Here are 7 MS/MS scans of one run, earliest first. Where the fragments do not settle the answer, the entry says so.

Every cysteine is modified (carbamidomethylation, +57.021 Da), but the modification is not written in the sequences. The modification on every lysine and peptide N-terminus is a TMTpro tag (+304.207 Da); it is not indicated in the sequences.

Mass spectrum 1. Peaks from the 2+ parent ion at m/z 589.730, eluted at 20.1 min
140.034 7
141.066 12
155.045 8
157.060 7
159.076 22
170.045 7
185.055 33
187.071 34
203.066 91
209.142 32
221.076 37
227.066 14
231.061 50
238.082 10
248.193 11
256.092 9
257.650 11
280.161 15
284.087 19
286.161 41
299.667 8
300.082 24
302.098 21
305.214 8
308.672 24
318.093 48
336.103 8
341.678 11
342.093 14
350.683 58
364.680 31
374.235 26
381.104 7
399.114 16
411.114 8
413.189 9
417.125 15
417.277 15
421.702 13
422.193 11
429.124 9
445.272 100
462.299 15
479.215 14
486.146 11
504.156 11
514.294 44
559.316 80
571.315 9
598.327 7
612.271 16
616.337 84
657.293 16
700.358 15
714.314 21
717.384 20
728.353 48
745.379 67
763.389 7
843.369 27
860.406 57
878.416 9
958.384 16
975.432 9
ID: S[Phospho]ANGEDDS
Reliability: confident, 99%
Peaks accounted for: 159.08 int(GE-CO) | 187.07 int(GE) | 203.07 y2-H2O | 221.08 y2 | 231.06 int(DD) | 284.09 int(GED-H2O) | 302.10 int(GED) | 305.21 tag ion | 318.09 y3-H2O | 336.10 y3 | 417.13 int(GEDD) | 445.27 b2-H3PO4 | 504.16 y5-H2O | 559.32 b3-H3PO4 | 616.34 b4-H3PO4 | 657.29 b3 | 714.31 b4 | 745.38 b5-H3PO4 | 860.41 b6-H3PO4 | 958.38 b6 | 975.43 b7-H3PO4

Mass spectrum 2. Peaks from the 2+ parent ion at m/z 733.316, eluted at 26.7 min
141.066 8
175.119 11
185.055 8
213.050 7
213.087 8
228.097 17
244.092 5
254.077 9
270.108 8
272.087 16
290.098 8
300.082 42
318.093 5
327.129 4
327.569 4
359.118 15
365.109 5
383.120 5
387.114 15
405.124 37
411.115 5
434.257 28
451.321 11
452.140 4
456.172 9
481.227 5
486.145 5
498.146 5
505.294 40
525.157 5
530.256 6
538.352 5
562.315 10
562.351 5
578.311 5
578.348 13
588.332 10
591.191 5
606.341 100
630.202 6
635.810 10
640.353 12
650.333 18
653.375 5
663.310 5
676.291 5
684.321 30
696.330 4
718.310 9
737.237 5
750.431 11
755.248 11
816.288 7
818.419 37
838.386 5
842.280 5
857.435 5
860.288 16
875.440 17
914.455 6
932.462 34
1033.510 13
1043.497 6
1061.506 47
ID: EATPDGGEDSDS[Dehydrated]
Reliability: likely, 75%
Not ruled out: EATPDGGEDS[Dehydrated]DS [unlikely, 10%]; something else [unlikely, 15%]
Too few site-determining ions to place the modification firmly.
Peaks accounted for for the first candidate: 185.06 y2-H2O | 213.09 int(PD) | 244.09 int(GGE) | 270.11 int(PDG) | 272.09 y3-H2O | 290.10 y3 | 300.08 int(DSD-H2O) | 318.09 int(DSD) | 327.13 int(PDGG) | 359.12 int(DGGE) | 387.11 y4-H2O | 405.12 y4 | 434.26 b1 | 456.17 int(PDGGE) | 505.29 b2 | 578.35 a3 | 588.33 b3-H2O | 591.19 y6 | 606.34 b3 | 630.20 y7-H2O | 818.42 b5 | 842.28 y9-H2O | 857.44 b6-H2O | 860.29 y9 | 875.44 b6 | 914.46 b7-H2O | 932.46 b7 | 1033.51 a8 | 1043.50 b8-H2O | 1061.51 b8

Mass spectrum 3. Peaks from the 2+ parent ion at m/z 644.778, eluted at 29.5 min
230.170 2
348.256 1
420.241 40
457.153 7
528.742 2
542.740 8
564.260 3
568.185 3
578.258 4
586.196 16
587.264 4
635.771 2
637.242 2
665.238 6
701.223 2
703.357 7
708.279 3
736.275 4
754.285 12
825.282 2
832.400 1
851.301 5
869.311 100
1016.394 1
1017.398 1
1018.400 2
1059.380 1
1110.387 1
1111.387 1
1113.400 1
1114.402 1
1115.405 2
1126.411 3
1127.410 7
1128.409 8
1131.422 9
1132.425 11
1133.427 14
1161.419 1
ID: DPADETEAD plus a sodium ion in place of a proton (+21.982 Da), site not determined
Reliability: probable, 90%
Peaks accounted for: 420.24 b1 | 457.15 y4 | 568.19 y5-H2O | 586.20 y5 | 635.77 precursor-H2O++ | 701.22 y6 | 703.36 b4 | 832.40 b5 | 851.30 y8-H2O | 869.31 y8

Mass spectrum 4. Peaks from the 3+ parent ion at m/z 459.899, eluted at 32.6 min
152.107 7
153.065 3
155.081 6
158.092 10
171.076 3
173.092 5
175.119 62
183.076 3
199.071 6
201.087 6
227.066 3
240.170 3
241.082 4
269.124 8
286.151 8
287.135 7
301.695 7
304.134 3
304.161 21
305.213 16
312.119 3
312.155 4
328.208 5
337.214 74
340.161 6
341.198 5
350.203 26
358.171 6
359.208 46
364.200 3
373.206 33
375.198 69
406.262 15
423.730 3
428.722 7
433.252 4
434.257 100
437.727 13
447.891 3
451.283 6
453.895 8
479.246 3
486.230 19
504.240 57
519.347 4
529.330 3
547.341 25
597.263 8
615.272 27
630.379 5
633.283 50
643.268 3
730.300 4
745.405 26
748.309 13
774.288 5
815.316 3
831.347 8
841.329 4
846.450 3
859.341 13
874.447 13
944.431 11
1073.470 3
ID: ELT[Dehydrated]DEEAER
Reliability: probable, 90%
Peaks accounted for: 158.09 y1-NH3 | 171.08 int(T[Dehydrated]D-CO) | 173.09 int(EA-CO) | 175.12 y1 | 183.08 int(EA-H2O) | 199.07 int(T[Dehydrated]D) | 201.09 int(EA) | 286.15 y2-H2O | 287.14 y2-NH3 | 304.16 y2 | 305.21 tag ion | 312.16 int(LT[Dehydrated]D) | 358.17 y3-NH3 | 375.20 y3 | 406.26 a1 | 434.26 b1 | 453.90 precursor-H2O+++ | 486.23 y4-H2O | 504.24 y4 | 519.35 a2 | 529.33 b2-H2O | 547.34 b2 | 615.27 y5-H2O | 630.38 b3 | 633.28 y5 | 730.30 y6-H2O | 745.41 b4 | 748.31 y6 | 831.35 y7 | 846.45 a5 | 874.45 b5 | 944.43 y8

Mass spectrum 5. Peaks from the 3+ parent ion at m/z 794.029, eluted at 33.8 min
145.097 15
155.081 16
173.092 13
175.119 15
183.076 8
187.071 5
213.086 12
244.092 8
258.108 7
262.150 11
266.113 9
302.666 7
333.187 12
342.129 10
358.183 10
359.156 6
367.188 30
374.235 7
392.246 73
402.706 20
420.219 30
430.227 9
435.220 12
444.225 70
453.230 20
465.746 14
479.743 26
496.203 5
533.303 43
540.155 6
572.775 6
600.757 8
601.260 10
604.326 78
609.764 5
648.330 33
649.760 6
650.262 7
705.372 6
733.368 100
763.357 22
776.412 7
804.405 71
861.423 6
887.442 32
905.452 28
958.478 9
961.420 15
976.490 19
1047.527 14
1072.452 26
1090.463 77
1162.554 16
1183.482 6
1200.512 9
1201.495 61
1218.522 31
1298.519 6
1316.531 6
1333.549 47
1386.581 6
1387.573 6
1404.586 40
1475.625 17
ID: SPDEATAADQES[Dehydrated]EDDLSASR
Reliability: likely, 80%
Not ruled out: SPDEATAADQESE[Dehydrated]DDLSASR [unlikely, 5%]
Too few site-determining ions to place the modification firmly.
Peaks accounted for for the first candidate: 145.10 int(AT-CO) | 155.08 int(AT-H2O) | 173.09 int(AT) | 175.12 y1 | 187.07 int(AD) | 213.09 int(PD) | 244.09 int(DQ) | 258.11 int(QE) | 262.15 y2 | 333.19 y3 | 342.13 int(PDE) | 359.16 int(TAAD) | 392.25 b1 | 420.22 y4 | 533.30 y5 | 600.76 y11-H2O++ | 601.26 y11-H2O++ isotope | 604.33 b3 | 609.76 y11++ | 648.33 y6 | 705.37 a4 | 733.37 b4 | 763.36 y7 | 776.41 a5 | 804.41 b5 | 887.44 b6-H2O | 905.45 b6 | 958.48 b7-H2O | 961.42 y9 | 976.49 b7 | 1047.53 b8 | 1072.45 y10-H2O | 1090.46 y10 | 1162.55 b9 | 1200.51 y11-H2O | 1201.50 y11-NH3 | 1218.52 y11 | 1316.53 y12-NH3 | 1333.55 y12 | 1386.58 y13-H2O | 1387.57 y13-H2O isotope | 1404.59 y13 | 1475.63 y14

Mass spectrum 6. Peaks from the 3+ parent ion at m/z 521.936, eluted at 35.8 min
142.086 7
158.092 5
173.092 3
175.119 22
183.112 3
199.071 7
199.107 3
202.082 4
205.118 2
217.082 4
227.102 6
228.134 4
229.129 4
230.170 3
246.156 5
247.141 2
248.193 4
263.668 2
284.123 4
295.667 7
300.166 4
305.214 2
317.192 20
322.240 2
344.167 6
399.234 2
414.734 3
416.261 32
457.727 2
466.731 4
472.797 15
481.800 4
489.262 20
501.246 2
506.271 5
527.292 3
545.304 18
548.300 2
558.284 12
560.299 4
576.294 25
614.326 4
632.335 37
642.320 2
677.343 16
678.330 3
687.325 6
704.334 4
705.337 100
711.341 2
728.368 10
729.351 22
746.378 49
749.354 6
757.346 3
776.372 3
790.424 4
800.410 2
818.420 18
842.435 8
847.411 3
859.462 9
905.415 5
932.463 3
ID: S[Dehydrated]DSELNSEVAAR
Reliability: likely, 70%
Not ruled out: SDS[Dehydrated]ELNSEVAAR [unlikely, 20%]; something else [unlikely, 10%]
Too few site-determining ions to place the modification firmly.
Peaks accounted for for the first candidate: 158.09 y1-NH3 | 175.12 y1 | 199.07 int(SE-H2O) | 202.08 int(NS) | 217.08 int(SE) | 228.13 int(LN) | 229.13 y2-NH3 | 246.16 y2 | 300.17 y3-NH3 | 305.21 tag ion | 317.19 y3 | 399.23 y4-NH3 | 416.26 y4 | 489.26 b2 | 527.29 y5-H2O | 545.30 y5 | 548.30 a3 | 558.28 b3-H2O | 576.29 b3 | 614.33 y6-H2O | 632.34 y6 | 677.34 a4 | 687.33 b4-H2O | 705.34 b4 | 728.37 y7-H2O | 729.35 y7-NH3 | 746.38 y7 | 790.42 a5 | 800.41 b5-H2O | 818.42 b5 | 842.44 y8-NH3 | 859.46 y8 | 932.46 b6

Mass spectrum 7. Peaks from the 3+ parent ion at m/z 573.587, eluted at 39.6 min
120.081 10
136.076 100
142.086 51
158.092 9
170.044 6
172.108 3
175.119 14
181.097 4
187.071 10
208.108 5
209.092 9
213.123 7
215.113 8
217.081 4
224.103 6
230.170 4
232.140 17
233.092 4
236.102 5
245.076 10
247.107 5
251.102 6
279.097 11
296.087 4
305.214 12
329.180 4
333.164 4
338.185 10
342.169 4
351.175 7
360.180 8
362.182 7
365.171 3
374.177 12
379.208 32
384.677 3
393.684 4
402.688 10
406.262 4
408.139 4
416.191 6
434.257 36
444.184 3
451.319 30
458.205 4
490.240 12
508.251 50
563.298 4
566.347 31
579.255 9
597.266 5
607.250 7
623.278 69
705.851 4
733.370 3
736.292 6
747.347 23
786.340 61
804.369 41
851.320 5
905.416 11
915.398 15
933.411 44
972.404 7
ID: EES[Dehydrated]DGEYDEFGR
Reliability: probable, 85%
Not ruled out: something else [unlikely, 15%]
Peaks accounted for: 120.08 F immonium | 136.08 Y immonium | 158.09 y1-NH3 | 175.12 y1 | 187.07 int(GE) | 215.11 y2-NH3 | 217.08 int(DE-CO) | 232.14 y2 | 245.08 int(DE) | 251.10 int(YD-CO) | 279.10 int(YD) | 305.21 tag ion | 362.18 y3-NH3 | 379.21 y3 | 406.26 a1 | 408.14 int(EYD) | 434.26 b1 | 490.24 y4-H2O | 508.25 y4 | 563.30 b2 | 623.28 y5 | 747.35 b4 | 786.34 y6 | 804.37 b5 | 905.42 a6 | 933.41 b6 | 972.40 y8

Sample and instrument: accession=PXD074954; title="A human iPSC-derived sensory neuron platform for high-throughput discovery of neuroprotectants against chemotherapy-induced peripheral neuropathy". The sample comes from Homo sapiens. Experimental condition: run type: fraction series; extract: Fe-NTA phosphopeptide enrichment; fraction: 5. For digestion, trypsin was used. Instrument used: Orbitrap Ascend. Fragmentation used: HCD.